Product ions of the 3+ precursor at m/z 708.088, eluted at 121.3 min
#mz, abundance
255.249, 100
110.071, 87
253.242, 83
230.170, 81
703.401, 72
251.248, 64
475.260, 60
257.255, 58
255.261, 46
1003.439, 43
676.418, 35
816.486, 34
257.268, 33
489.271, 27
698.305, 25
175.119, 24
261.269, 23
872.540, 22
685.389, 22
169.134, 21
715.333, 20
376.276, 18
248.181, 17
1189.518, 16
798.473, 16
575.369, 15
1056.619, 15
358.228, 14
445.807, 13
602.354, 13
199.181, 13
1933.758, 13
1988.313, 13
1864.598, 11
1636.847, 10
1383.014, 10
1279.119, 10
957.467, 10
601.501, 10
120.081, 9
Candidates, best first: {"[TMT6plex]-QMITIHLPSPVTAQK[TMT6plex]": "firm"}
Modified residues: a TMT 6/10/11-plex tag on the N-terminus and a TMT 6/10/11-plex tag on K15 | Bond coverage: 10 of 14 | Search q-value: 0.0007 | Observed mass: 2121.242 Da | Peptide ends: one end was not made by the enzyme | Order not shown by the fragments: H6-L7, P8-S9, P10-V11, A13-Q14
Peaks accounted for: 110.07 = imm H; 230.17 = whole tag; 703.40 = b4; 676.42 = y4; 816.49 = b5; 489.27 = b2; 872.54 = y6; 685.39 = b4-H2O; 376.28 = y1; 798.47 = b5-H2O; 575.37 = y3; 1056.62 = y8; 358.23 = b1; 602.35 = b3

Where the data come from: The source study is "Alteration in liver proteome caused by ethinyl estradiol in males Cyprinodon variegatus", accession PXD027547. Organism of origin: Cyprinodon variegatus. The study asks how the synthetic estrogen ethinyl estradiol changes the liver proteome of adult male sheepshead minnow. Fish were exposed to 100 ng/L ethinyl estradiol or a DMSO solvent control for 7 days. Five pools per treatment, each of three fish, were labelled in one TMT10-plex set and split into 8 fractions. Sample conditions: run type: fraction series; material: liver; sex: male; TMT mix: 5 ethinyl estradiol 100 ng/L pools and 5 solvent control (DMSO) pools; time: 7 days exposure. Proteolysis: trypsin. Acquired on LTQ Orbitrap Elite.